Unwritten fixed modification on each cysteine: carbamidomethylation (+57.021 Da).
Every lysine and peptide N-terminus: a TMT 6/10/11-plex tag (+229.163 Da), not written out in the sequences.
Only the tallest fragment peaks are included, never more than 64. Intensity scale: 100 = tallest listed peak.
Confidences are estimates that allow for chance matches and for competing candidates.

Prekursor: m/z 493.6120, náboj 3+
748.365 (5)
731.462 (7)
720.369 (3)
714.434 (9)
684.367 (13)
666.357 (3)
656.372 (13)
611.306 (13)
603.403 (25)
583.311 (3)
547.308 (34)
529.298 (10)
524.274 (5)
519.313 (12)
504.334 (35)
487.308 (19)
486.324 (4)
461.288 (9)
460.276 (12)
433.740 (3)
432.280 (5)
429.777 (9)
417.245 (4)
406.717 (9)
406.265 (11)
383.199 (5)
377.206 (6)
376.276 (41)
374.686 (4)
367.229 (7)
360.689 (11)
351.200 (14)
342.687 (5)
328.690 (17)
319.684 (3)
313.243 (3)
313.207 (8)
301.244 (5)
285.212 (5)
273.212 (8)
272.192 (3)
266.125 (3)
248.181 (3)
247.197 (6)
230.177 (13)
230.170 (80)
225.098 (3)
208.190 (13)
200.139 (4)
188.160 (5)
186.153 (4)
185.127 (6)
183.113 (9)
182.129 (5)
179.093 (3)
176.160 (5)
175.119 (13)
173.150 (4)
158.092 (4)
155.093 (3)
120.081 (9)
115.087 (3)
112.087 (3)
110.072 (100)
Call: M[Oxidation]FSHQVQK
Estimated probability: 0.99
Lower-ranked matches: none
Error: +1.7 ppm | Organism: Homo sapiens | Residues the ladder does not order: none
Ion assignments:
748.365 (5) <b4>
731.462 (7) <y4>
720.369 (3) <a4>
714.434 (9) <y4-NH3>
684.367 (13) <b4-CH4SO>
666.357 (3) <unknown>
656.372 (13) <unknown>
611.306 (13) <b3>
603.403 (25) <y3>
583.311 (3) <a3>
547.308 (34) <b3-CH4SO>
529.298 (10) <unknown>
524.274 (5) <b2>
519.313 (12) <unknown>
504.334 (35) <y2>
487.308 (19) <y2-NH3>
486.324 (4) <y2-H2O>
461.288 (9) <unknown>
460.276 (12) <b2-CH4SO>
433.740 (3) <unknown>
432.280 (5) <unknown>
429.777 (9) <unknown>
417.245 (4) <unknown>
406.717 (9) <unknown>
406.265 (11) <unknown>
383.199 (5) <unknown>
377.206 (6) <b1>
376.276 (41) <y1>
374.686 (4) <b4^2>
367.229 (7) <unknown>
360.689 (11) <unknown>
351.200 (14) <unknown>
342.687 (5) <unknown>
328.690 (17) <unknown>
319.684 (3) <unknown>
313.243 (3) <unknown>
313.207 (8) <unknown>
301.244 (5) <unknown>
285.212 (5) <unknown>
273.212 (8) <unknown>
272.192 (3) <unknown>
266.125 (3) <unknown>
248.181 (3) <unknown>
247.197 (6) <unknown>
230.177 (13) <unknown>
230.170 (80) <whole tag>
225.098 (3) <unknown>
208.190 (13) <unknown>
200.139 (4) <unknown>
188.160 (5) <unknown>
186.153 (4) <unknown>
185.127 (6) <unknown>
183.113 (9) <unknown>
182.129 (5) <unknown>
179.093 (3) <unknown>
176.160 (5) <unknown>
175.119 (13) <unknown>
173.150 (4) <unknown>
158.092 (4) <unknown>
155.093 (3) <unknown>
120.081 (9) <immonium F>
115.087 (3) <unknown>
112.087 (3) <unknown>
110.072 (100) <immonium H>

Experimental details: Sample: Homo sapiens. Sample details: run type: fraction series; material: cells; fraction: 7. The enzyme used for digestion was trypsin. These are HCD spectra acquired on Q Exactive HF.